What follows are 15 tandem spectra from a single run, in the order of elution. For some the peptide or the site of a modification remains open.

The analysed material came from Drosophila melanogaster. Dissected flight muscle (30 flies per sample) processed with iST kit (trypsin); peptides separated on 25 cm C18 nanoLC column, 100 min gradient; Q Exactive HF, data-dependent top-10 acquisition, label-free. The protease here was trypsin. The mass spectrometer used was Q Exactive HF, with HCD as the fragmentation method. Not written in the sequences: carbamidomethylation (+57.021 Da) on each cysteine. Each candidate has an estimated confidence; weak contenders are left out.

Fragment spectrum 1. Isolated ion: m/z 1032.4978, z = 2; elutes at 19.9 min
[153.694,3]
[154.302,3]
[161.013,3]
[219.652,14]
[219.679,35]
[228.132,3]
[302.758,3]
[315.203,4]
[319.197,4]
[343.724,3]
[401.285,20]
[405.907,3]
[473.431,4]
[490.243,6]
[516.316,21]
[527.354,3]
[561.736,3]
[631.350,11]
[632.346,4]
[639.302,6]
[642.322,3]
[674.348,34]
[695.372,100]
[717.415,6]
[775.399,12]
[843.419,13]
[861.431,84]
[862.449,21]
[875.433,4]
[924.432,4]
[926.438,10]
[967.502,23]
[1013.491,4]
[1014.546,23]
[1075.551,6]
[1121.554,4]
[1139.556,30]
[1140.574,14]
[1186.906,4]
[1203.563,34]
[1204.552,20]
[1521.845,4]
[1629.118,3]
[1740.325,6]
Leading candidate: unknown

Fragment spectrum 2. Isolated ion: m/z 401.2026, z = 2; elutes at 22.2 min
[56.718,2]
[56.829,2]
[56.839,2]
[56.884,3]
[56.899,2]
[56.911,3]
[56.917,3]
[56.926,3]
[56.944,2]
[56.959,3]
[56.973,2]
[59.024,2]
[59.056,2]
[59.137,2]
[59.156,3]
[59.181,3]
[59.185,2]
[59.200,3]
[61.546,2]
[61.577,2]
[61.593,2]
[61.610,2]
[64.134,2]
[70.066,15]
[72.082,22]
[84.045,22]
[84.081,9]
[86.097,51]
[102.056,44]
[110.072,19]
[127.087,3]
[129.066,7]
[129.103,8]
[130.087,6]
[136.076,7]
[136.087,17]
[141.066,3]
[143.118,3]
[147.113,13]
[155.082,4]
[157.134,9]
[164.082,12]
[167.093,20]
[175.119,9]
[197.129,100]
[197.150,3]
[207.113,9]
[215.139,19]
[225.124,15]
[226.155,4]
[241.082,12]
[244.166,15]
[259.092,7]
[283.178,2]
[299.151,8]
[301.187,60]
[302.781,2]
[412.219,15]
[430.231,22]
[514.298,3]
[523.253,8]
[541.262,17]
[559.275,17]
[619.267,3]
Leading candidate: ELEEGPK
Probability: 0.95
Chemical formula: C34H56N8O14; Intensity explained: 54%; Order not fixed by the main ion series: E1-L2
Explained peaks:
[56.718,2] ?
[56.829,2] ?
[56.839,2] ?
[56.884,3] ?
[56.899,2] ?
[56.911,3] ?
[56.917,3] ?
[56.926,3] ?
[56.944,2] ?
[56.959,3] ?
[56.973,2] ?
[59.024,2] ?
[59.056,2] ?
[59.137,2] ?
[59.156,3] ?
[59.181,3] ?
[59.185,2] ?
[59.200,3] ?
[61.546,2] ?
[61.577,2] ?
[61.593,2] ?
[61.610,2] ?
[64.134,2] ?
[70.066,15] imm. P
[72.082,22] ?
[84.045,22] imm. E-H2O
[84.081,9] imm. K-NH3
[86.097,51] imm. L/I
[102.056,44] a1
[110.072,19] ?
[127.087,3] GP-CO internal
[129.066,7] ?
[129.103,8] y1-H2O
[130.087,6] y1-NH3
[136.076,7] ?
[136.087,17] ?
[141.066,3] ?
[143.118,3] ?
[147.113,13] y1
[155.082,4] GP internal
[157.134,9] ?
[164.082,12] ?
[167.093,20] ?
[175.119,9] ?
[197.129,100] ?
[197.150,3] ?
[207.113,9] ?
[215.139,19] a2
[225.124,15] b2-H2O
[226.155,4] y2-H2O
[241.082,12] EE-H2O internal
[244.166,15] y2
[259.092,7] EE internal
[283.178,2] y3-H2O
[299.151,8] ?
[301.187,60] y3
[302.781,2] ?
[412.219,15] y4-H2O
[430.231,22] y4
[514.298,3] ?
[523.253,8] ?
[541.262,17] y5-H2O
[559.275,17] y5
[619.267,3] ?

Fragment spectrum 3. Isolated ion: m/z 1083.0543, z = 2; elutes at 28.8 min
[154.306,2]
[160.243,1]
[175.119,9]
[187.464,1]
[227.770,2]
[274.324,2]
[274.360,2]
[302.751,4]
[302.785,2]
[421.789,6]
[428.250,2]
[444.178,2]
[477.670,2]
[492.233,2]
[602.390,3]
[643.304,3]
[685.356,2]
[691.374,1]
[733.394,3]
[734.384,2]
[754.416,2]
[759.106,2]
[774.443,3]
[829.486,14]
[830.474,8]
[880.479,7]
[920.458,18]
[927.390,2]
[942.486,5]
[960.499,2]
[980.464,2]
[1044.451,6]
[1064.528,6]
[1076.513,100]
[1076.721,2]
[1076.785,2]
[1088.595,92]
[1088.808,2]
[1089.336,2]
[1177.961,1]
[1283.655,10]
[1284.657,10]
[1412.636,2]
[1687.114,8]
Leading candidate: unidentified

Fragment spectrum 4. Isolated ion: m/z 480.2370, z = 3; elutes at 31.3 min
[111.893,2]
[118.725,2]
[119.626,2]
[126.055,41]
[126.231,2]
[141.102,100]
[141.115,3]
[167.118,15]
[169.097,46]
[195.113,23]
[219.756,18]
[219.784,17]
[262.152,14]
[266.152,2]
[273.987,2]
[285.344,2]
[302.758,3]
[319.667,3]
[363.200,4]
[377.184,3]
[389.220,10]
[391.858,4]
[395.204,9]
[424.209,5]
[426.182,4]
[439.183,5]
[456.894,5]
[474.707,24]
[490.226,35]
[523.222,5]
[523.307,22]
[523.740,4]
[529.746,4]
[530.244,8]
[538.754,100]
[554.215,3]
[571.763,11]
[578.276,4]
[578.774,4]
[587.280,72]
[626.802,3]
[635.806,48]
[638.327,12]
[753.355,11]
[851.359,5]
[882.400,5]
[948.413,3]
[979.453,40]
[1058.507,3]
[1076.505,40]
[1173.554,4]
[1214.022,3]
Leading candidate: no reliable match

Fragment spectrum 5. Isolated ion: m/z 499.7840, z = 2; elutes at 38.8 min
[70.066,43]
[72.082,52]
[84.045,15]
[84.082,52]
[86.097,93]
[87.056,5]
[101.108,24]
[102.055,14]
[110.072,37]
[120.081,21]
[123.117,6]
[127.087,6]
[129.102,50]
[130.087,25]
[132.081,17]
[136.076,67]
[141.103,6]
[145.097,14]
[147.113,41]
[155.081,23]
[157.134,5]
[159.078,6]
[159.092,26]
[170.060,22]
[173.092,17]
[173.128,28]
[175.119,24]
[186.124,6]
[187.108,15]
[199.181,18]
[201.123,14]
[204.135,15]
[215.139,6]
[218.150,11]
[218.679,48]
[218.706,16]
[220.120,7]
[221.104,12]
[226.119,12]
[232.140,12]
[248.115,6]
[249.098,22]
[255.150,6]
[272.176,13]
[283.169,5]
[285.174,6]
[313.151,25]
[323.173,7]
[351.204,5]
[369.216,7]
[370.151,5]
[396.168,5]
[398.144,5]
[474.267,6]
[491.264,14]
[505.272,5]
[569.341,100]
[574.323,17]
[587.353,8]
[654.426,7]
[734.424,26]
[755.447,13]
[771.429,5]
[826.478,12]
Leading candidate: ATASVPSPIR
Probability: 0.55
Explained peaks:
[70.066,43] imm. P
[72.082,52] imm. V
[84.045,15] ?
[84.082,52] ?
[86.097,93] imm. L/I
[87.056,5] ?
[101.108,24] ?
[102.055,14] ?
[110.072,37] ?
[120.081,21] ?
[123.117,6] ?
[127.087,6] ?
[129.102,50] ?
[130.087,25] ?
[132.081,17] ?
[136.076,67] ?
[141.103,6] ?
[145.097,14] a2
[147.113,41] ?
[155.081,23] b2-H2O
[157.134,5] ?
[159.078,6] ?
[159.092,26] ?
[170.060,22] ?
[173.092,17] b2
[173.128,28] ?
[175.119,24] y1
[186.124,6] ?
[187.108,15] ?
[199.181,18] ?
[201.123,14] ?
[204.135,15] ?
[215.139,6] ?
[218.150,11] ?
[218.679,48] ?
[218.706,16] ?
[220.120,7] ?
[221.104,12] ?
[226.119,12] b3-H2O
[232.140,12] ?
[248.115,6] ?
[249.098,22] ?
[255.150,6] ?
[272.176,13] ?
[283.169,5] ?
[285.174,6] y5^2+
[313.151,25] b4-H2O
[323.173,7] ?
[351.204,5] ?
[369.216,7] y7-H2O^2+
[370.151,5] ?
[396.168,5] ?
[398.144,5] ?
[474.267,6] ?
[491.264,14] ?
[505.272,5] ?
[569.341,100] y5
[574.323,17] ?
[587.353,8] ?
[654.426,7] ?
[734.424,26] ?
[755.447,13] y7
[771.429,5] ?
[826.478,12] y8

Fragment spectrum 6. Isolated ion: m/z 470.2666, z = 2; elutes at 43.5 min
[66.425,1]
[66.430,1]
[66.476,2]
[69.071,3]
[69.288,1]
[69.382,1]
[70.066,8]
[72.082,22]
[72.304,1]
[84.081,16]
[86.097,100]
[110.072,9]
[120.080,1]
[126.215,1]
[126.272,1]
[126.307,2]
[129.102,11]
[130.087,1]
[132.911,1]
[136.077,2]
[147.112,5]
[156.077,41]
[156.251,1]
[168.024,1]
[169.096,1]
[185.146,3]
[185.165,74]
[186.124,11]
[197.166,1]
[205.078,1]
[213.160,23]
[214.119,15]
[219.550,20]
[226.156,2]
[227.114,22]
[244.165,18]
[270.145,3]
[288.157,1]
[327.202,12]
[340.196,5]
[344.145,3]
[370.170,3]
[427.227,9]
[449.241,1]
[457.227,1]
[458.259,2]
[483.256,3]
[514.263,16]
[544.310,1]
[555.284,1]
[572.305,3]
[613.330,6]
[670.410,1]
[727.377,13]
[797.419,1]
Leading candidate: none found

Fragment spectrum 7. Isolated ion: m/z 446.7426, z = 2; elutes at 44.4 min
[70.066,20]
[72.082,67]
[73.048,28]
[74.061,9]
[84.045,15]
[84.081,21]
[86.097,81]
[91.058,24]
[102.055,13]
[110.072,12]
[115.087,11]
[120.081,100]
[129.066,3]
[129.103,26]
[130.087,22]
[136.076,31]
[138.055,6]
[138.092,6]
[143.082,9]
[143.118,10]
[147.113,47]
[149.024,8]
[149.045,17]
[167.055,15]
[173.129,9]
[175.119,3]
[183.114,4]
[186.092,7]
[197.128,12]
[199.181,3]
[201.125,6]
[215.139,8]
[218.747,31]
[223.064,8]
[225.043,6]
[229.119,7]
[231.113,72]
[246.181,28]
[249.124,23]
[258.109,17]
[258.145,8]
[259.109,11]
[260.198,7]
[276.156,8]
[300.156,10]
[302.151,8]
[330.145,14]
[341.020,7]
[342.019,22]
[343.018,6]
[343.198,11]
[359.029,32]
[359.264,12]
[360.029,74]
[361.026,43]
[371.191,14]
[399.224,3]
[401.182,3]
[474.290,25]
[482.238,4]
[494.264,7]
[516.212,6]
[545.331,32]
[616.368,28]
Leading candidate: EFAADIVK
Probability: 0.95
Chemical formula: C41H65N9O13; Intensity explained: 53%; Order not fixed by the main ion series: E1-F2
Explained peaks:
[70.066,20] ?
[72.082,67] imm. V
[73.048,28] ?
[74.061,9] ?
[84.045,15] imm. E-H2O
[84.081,21] imm. K-NH3
[86.097,81] imm. L/I
[91.058,24] ?
[102.055,13] a1
[110.072,12] ?
[115.087,11] AA-CO internal
[120.081,100] imm. F
[129.066,3] ?
[129.103,26] y1-H2O
[130.087,22] y1-NH3
[136.076,31] ?
[138.055,6] ?
[138.092,6] ?
[143.082,9] AA internal
[143.118,10] ?
[147.113,47] y1
[149.024,8] ?
[149.045,17] ?
[167.055,15] ?
[173.129,9] ?
[175.119,3] ?
[183.114,4] ?
[186.092,7] ?
[197.128,12] ?
[199.181,3] ?
[201.125,6] DI-CO internal
[215.139,8] ?
[218.747,31] ?
[223.064,8] ?
[225.043,6] ?
[229.119,7] DI internal
[231.113,72] ?
[246.181,28] y2
[249.124,23] a2
[258.109,17] AAD internal
[258.145,8] ?
[259.109,11] b2-H2O
[260.198,7] ?
[276.156,8] ?
[300.156,10] ADI internal
[302.151,8] ?
[330.145,14] b3-H2O
[341.020,7] ?
[342.019,22] ?
[343.018,6] ?
[343.198,11] ?
[359.029,32] ?
[359.264,12] y3
[360.029,74] ?
[361.026,43] ?
[371.191,14] AADI internal
[399.224,3] ADIV internal
[401.182,3] b4-H2O
[474.290,25] y4
[482.238,4] ?
[494.264,7] ?
[516.212,6] b5-H2O
[545.331,32] y5
[616.368,28] y6

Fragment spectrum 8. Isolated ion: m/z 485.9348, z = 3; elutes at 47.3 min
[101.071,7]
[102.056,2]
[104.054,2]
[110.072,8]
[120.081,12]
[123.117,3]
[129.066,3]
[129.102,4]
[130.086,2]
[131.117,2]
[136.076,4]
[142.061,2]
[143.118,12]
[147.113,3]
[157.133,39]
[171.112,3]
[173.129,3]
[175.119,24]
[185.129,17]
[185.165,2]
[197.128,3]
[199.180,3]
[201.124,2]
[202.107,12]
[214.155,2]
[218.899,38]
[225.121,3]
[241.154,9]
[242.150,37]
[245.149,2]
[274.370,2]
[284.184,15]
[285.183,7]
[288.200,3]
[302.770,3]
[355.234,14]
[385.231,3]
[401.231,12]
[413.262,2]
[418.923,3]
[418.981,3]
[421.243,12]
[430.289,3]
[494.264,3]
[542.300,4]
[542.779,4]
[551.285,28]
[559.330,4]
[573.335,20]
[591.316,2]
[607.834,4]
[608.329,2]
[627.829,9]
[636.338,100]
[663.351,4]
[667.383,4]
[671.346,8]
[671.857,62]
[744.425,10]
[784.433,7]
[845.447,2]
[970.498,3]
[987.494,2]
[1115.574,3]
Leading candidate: none found

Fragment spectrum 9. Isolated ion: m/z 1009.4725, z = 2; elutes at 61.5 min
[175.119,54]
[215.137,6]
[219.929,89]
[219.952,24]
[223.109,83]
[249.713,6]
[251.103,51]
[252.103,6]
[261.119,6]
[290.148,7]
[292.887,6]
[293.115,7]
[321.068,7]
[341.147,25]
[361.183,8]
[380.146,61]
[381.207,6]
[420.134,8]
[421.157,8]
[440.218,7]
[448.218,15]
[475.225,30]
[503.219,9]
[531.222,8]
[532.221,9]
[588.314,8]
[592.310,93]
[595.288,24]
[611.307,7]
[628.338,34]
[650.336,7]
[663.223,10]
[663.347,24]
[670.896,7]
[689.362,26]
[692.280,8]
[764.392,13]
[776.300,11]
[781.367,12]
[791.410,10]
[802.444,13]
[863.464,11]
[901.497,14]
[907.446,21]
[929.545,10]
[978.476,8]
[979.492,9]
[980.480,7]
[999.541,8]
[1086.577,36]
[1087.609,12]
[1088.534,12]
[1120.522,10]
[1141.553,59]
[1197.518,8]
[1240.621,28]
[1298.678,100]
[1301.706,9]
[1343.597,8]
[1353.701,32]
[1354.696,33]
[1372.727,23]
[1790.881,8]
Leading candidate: unassigned

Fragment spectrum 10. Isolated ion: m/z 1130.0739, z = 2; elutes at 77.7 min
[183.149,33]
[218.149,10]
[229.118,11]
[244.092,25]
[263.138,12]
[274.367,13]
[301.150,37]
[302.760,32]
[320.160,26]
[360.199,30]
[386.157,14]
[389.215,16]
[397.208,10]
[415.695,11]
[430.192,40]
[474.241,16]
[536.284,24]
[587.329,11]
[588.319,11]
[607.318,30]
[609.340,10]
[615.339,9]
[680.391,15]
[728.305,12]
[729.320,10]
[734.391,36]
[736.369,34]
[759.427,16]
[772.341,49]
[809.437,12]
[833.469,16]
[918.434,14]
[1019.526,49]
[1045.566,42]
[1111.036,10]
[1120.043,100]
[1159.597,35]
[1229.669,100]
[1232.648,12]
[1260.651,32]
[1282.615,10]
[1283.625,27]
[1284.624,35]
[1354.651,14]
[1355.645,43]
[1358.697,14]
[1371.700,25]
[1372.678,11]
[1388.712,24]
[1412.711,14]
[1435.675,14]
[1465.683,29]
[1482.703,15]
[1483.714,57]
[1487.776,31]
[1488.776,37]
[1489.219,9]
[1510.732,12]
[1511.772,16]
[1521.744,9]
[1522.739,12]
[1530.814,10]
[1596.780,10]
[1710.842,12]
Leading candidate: unknown

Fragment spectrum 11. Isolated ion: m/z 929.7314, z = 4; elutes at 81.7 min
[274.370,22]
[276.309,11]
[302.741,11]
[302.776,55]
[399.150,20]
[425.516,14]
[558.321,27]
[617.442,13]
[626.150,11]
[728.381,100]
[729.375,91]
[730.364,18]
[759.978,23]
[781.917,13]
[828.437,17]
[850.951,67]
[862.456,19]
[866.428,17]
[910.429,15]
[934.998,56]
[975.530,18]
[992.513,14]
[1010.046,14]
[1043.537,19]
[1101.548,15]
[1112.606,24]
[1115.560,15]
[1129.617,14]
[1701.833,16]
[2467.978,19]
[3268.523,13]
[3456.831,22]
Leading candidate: unidentified

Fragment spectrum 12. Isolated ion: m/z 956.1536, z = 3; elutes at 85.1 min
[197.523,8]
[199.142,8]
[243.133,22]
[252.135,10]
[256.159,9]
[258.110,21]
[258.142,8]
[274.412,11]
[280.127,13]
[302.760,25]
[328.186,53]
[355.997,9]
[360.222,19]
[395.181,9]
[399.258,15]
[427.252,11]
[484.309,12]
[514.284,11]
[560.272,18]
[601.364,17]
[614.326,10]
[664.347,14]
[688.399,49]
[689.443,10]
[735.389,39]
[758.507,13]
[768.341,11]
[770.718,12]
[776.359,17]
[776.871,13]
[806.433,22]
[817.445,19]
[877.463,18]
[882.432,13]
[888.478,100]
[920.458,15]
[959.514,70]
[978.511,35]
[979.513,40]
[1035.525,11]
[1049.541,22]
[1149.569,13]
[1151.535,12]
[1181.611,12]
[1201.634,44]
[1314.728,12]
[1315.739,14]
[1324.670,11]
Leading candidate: unassigned

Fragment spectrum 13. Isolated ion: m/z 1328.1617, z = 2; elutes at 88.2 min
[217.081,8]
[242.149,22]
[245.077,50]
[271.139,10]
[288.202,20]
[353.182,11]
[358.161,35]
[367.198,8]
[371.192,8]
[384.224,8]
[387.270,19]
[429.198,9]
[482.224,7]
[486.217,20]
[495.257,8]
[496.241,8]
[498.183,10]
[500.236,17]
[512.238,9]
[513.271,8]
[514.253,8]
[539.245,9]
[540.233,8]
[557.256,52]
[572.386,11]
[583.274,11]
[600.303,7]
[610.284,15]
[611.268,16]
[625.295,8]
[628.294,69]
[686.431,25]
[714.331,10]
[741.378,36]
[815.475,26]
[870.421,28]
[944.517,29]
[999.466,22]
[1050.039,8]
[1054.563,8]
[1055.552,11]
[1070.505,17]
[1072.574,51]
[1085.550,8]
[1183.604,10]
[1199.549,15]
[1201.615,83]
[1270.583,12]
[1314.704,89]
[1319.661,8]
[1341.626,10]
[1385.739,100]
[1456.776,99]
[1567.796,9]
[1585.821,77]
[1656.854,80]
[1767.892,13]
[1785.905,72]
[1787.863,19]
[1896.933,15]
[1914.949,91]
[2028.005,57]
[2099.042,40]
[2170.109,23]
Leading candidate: not identified

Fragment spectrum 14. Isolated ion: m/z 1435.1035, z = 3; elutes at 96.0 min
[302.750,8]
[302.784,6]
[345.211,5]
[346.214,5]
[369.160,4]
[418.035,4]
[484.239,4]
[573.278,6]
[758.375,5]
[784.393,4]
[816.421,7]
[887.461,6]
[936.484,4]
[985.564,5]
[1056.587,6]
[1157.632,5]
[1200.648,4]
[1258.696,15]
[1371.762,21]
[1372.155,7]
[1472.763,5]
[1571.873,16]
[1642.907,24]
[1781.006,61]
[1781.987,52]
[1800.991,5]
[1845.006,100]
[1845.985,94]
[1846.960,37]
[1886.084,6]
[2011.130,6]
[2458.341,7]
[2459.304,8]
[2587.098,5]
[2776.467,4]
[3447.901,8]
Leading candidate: no reliable match

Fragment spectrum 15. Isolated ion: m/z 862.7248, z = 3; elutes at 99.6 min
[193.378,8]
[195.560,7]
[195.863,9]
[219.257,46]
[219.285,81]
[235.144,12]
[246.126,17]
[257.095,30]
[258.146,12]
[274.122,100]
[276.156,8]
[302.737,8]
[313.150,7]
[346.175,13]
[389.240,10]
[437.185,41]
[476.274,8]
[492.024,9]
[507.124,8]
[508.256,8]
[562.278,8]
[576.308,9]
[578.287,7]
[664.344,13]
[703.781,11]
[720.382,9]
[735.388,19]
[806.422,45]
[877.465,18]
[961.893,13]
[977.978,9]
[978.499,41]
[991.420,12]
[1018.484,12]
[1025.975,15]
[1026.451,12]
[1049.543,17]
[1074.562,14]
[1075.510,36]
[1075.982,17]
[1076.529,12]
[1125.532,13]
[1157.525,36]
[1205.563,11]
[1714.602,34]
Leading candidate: unknown